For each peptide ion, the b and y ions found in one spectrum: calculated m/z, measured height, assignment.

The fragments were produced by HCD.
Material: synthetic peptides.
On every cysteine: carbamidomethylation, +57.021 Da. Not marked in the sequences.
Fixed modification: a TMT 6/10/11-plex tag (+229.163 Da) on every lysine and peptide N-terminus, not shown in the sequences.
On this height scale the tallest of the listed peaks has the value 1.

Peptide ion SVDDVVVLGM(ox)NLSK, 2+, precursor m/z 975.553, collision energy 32
317.202; 0.17 b_1 | 376.276; 0.33 y_1 | 416.271; 0.16 b_2 | 463.308; 0.30 y_2 | 531.298; 0.56 b_3 | 576.392; 0.12 y_3 | 646.325; 1.00 b_4 | 690.435; 0.16 y_4 | 745.393; 0.52 b_5 | 817.455; 0.02 y_13²⁺
837.470; 0.04 y_5 | 844.461; 0.73 b_6 | 894.492; 0.24 y_6 | 1007.576; 0.19 y_7 | 1056.614; 0.37 b_8 | 1106.644; 0.13 y_8 | 1113.635; 0.11 b_9 | 1205.713; 0.08 y_9 | 1260.671; 0.02 b_10 | 1304.781; 0.09 y_10
1374.714; 0.03 b_11 | 1419.808; 0.07 y_11 | 1487.798; 0.02 b_12 | 1534.835; 0.03 y_12

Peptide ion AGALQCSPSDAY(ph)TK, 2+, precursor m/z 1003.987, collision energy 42
301.207; 0.33 b_1 | 358.229; 0.46 b_2 | 376.276; 0.44 y_1 | 429.266; 1.00 b_3 | 477.323; 0.32 y_2 | 542.350; 0.53 b_4 | 545.755; 0.01 y_7²⁺ | 670.409; 0.41 b_5 | 720.353; 0.10 y_3 | 791.390; 0.26 y_4
830.439; 0.21 b_6 | 906.417; 0.05 y_5 | 917.471; 0.12 b_7 | 993.449; 0.05 y_6 | 1090.502; 0.13 y_7 | 1101.556; 0.02 b_9 | 1177.534; 0.04 y_8 | 1216.583; 0.11 b_10 | 1287.620; 0.02 b_11

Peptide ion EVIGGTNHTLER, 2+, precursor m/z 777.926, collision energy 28
175.119; 0.87 y_1 | 304.162; 0.07 y_2 | 359.213; 1.00 b_1 | 458.281; 0.60 b_2 | 518.293; 0.06 y_4 | 519.282; 0.21 b_8²⁺ | 569.806; 0.20 b_9²⁺ | 571.365; 0.30 b_3 | 626.348; 0.08 b_10²⁺ | 628.387; 0.09 b_4
655.352; 0.11 y_5 | 685.408; 0.08 b_5 | 690.870; 0.11 b_11²⁺ | 769.395; 0.88 y_6 | 786.456; 0.08 b_6 | 900.499; 0.30 b_7 | 927.464; 0.11 y_8 | 984.486; 0.83 y_9 | 1037.558; 0.15 b_8 | 1097.570; 0.51 y_10
1196.638; 0.50 y_11